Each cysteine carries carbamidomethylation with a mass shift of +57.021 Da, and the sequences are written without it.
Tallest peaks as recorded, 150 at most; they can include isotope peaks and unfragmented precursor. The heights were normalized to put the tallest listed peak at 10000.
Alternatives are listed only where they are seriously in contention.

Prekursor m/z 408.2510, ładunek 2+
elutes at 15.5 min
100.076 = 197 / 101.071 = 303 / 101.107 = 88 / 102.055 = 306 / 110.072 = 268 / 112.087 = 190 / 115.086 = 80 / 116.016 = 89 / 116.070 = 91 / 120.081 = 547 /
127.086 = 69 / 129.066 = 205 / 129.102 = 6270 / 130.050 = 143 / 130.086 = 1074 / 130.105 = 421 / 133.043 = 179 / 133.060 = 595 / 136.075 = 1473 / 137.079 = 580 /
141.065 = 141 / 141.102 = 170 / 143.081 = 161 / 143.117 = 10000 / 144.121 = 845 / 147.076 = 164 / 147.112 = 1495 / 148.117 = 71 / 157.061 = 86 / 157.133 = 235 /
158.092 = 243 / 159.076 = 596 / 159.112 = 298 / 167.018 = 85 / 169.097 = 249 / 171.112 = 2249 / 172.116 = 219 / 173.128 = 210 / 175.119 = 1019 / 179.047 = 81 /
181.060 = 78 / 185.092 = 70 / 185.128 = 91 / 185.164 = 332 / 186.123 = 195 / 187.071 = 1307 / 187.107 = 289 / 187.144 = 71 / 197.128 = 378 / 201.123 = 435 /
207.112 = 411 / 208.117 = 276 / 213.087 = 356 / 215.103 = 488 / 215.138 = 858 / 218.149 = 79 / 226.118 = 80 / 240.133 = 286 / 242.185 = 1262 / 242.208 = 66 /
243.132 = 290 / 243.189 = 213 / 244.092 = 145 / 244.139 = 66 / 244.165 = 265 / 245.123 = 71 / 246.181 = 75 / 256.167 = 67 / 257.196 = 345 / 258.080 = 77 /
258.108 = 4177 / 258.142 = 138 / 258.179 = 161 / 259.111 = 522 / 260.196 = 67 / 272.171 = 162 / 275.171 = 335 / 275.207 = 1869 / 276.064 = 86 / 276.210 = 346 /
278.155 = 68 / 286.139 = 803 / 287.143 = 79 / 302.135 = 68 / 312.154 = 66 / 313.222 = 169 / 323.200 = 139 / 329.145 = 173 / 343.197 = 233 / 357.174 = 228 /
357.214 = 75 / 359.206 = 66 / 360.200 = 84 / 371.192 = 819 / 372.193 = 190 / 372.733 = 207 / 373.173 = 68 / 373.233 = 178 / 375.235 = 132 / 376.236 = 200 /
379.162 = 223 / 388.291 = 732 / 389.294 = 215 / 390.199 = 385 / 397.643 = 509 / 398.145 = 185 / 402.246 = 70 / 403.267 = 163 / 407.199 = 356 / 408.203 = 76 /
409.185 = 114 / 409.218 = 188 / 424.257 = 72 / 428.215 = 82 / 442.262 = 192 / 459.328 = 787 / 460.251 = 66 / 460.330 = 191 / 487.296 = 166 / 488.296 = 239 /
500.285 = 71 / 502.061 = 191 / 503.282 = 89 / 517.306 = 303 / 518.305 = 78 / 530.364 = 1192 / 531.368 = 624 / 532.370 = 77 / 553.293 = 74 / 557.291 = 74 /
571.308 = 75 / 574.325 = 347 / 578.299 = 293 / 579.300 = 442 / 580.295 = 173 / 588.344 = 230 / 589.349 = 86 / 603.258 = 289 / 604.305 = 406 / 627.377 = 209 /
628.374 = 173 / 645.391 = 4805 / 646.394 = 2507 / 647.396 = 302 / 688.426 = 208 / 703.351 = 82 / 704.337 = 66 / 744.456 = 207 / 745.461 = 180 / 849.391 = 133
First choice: AVDAALKK [very strong, 99%]
Modified residues: none
Monoisotopic mass: 814.4913 Da
Organism: Homo sapiens
Observed mass: 814.487 Da
Order not shown by the fragments: none
Fragment matches: 101.11: Imm-K, 115.09: internal AA-CO, 129.10: y1-H2O, 130.09: y1-NH3, 130.11: y1-H2O+i, 143.08: internal AA, 143.12: a2, 144.12: a2+i, 147.11: y1, 148.12: y1+i, 157.13: internal AL-CO, 159.08: internal DA-CO, 171.11: b2, 172.12: b2+i, 185.13: internal AL, 187.07: internal DA, 187.11: internal VD-CO, 215.10: internal VD, 242.19: internal LK, 243.19: internal LK+i, 256.17: internal AAL, 257.20: y2-H2O, 258.11: internal DAA, 258.14: a3, 258.18: y2-NH3, 259.11: internal DAA+i, 275.21: y2, 276.21: y2+i, 286.14: b3, 287.14: b3+i, 313.22: internal ALK, 323.20: y6^2, 357.17: b4, 371.19: internal DAAL, 372.19: internal DAAL+i, 372.73: y7^2, 373.23: y7^2+i, 388.29: y3, 389.29: y3+i, 428.22: b5, 459.33: y4, 460.33: y4+i, 530.36: y5, 531.37: y5+i, 532.37: y5+2i, 627.38: y6-H2O, 628.37: y6-H2O+i, 645.39: y6, 646.39: y6+i, 647.40: y6+2i, 744.46: y7, 745.46: y7+i

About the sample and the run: The study's record names Mycobacterium tuberculosis and Homo sapiens. Conditions of this sample: material: blood plasma; extract: FASP tryptic digest. Proteins were subjected to digestion with trypsin. The instrument was Q Exactive, and the fragmentation method was HCD.